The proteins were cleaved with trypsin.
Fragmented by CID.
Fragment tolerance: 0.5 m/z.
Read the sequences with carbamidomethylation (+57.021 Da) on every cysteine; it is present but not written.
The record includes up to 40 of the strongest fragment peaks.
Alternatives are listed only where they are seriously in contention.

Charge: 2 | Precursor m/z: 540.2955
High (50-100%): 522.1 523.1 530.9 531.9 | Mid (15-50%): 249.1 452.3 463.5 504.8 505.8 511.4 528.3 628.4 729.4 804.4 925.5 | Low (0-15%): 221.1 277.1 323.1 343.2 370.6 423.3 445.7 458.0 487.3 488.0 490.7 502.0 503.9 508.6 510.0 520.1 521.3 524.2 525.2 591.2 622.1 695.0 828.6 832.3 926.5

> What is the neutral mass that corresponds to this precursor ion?
M = (m/z − 1.00728) × 2 = 1078.576 Da.

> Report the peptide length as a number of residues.
10 residues long.

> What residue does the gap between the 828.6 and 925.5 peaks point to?
They sit 96.9 apart, and that matches proline (P) (residue mass 97.1).

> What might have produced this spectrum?
GPPVTPLNER [very strong]

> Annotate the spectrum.
a(4) (323.1), b(5) (452.3), y(8)++ (463.5), a(6) (521.3), precursor-H2O++ (530.9), y(5) (628.4), y(6) (729.4), y(7) (828.6), y(8) (925.5), y(8) isotope (926.5)

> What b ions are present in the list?
b5.